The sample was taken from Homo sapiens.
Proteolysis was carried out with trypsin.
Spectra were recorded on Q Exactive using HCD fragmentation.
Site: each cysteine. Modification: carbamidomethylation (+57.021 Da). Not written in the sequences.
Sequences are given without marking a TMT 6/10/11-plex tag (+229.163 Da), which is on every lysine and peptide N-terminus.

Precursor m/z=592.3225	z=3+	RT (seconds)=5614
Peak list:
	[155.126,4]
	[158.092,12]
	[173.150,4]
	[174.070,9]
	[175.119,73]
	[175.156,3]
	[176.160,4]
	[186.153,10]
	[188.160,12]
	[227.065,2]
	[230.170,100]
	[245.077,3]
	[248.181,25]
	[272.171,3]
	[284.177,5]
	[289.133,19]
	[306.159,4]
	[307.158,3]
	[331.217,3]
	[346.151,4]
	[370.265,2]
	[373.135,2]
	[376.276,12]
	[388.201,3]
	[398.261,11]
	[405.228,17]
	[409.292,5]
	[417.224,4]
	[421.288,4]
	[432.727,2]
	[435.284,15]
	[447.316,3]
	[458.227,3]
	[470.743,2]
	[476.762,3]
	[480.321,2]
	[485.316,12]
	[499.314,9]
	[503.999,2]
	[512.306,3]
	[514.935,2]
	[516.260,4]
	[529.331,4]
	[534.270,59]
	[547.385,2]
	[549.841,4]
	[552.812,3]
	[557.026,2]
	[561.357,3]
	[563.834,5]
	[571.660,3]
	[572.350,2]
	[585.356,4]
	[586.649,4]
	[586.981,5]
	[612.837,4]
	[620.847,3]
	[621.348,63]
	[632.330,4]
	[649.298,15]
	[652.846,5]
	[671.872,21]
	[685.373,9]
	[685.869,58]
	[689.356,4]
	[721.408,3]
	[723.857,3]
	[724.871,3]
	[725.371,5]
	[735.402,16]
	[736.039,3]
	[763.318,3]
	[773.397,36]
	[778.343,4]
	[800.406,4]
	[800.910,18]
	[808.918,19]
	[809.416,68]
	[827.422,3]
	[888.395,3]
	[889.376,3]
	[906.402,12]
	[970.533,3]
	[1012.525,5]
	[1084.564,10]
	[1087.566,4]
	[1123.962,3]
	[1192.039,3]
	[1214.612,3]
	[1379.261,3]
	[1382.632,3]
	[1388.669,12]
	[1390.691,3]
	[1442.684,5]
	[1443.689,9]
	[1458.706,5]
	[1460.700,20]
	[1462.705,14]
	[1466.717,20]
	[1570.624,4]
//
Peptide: PANKQEDEVMR
P(correct): 99%
PTMs: only the fixed ones
Elemental formula: C69[13C]8H129N19[15N]2O24S
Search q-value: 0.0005
Protein's organism: Homo sapiens
Residues the ladder does not order: none
Fragment annotation: {"158.092": "y1-NH3", "175.119": "y1", "227.065": "int ED-H2O", "230.170": "whole tag", "245.077": "int ED", "289.133": "y2-NH3", "306.159": "y2", "370.265": "a2", "373.135": "int QED", "388.201": "y3-NH3", "398.261": "b2", "405.228": "y3", "435.284": "b4^2+", "499.314": "b5^2+", "512.306": "b3", "516.260": "y4-H2O", "534.270": "y4", "563.834": "b6^2+", "586.649": "precursor-NH3^3+", "586.981": "precursor-NH3^3+ 13C", "612.837": "b7-NH3^2+", "621.348": "b7^2+", "632.330": "y8^2+", "649.298": "y5", "685.869": "b8^2+", "689.356": "y9^2+", "724.871": "y10^2+", "735.402": "b9^2+", "778.343": "y6", "888.395": "y7-H2O", "889.376": "y7-NH3", "906.402": "y7"}